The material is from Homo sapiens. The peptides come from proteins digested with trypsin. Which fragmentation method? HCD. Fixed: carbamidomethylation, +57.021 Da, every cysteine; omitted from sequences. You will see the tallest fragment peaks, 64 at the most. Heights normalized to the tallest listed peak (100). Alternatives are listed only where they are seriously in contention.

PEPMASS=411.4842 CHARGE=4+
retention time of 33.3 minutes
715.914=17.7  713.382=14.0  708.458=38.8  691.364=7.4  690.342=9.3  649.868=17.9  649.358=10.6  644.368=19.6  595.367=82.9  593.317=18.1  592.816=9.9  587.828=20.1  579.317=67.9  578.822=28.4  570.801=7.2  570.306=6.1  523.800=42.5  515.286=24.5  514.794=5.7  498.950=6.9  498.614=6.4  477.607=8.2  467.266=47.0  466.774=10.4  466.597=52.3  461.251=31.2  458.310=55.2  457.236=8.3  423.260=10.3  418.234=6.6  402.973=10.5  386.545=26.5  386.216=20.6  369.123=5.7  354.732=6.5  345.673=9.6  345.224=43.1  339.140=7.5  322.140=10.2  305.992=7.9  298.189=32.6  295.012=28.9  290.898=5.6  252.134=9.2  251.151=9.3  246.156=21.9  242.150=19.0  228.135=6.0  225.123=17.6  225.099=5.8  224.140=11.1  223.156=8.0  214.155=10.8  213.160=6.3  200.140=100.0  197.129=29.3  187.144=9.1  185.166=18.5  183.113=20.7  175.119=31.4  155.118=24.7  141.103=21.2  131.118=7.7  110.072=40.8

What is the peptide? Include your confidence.
NIQLQNSHIHLVAR, probability 99%

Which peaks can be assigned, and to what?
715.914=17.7[?]  713.382=14.0[?]  708.458=38.8[y6]  691.364=7.4[?]  690.342=9.3[?]  649.868=17.9[?]  649.358=10.6[?]  644.368=19.6[y11²⁺]  595.367=82.9[y5]  593.317=18.1[b10²⁺]  592.816=9.9[?]  587.828=20.1[y10²⁺]  579.317=67.9[b5-H2O]  578.822=28.4[y10-H2O²⁺]  570.801=7.2[?]  570.306=6.1[?]  523.800=42.5[y9²⁺]  515.286=24.5[y9-NH3²⁺]  514.794=5.7[y9-H2O²⁺]  498.950=6.9[?]  498.614=6.4[?]  477.607=8.2[?]  467.266=47.0[?]  466.774=10.4[y8²⁺]  466.597=52.3[b12³⁺]  461.251=31.2[?]  458.310=55.2[y4]  457.236=8.3[?]  423.260=10.3[y7²⁺]  418.234=6.6[?]  402.973=10.5[?]  386.545=26.5[?]  386.216=20.6[?]  369.123=5.7[?]  354.732=6.5[y6²⁺]  345.673=9.6[?]  345.224=43.1[y3]  339.140=7.5[int. NSH]  322.140=10.2[?]  305.992=7.9[?]  298.189=32.6[y5²⁺]  295.012=28.9[?]  290.898=5.6[?]  252.134=9.2[?]  251.151=9.3[int. HI]  246.156=21.9[y2]  242.150=19.0[int. IQ]  228.135=6.0[b2]  225.123=17.6[?]  225.099=5.8[int. SH]  224.140=11.1[?]  223.156=8.0[int. HI-CO]  214.155=10.8[int. IQ-CO]  213.160=6.3[int. LV]  200.140=100.0[a2]  197.129=29.3[?]  187.144=9.1[?]  185.166=18.5[int. LV-CO]  183.113=20.7[?]  175.119=31.4[y1]  155.118=24.7[?]  141.103=21.2[?]  131.118=7.7[?]  110.072=40.8[Imm-H]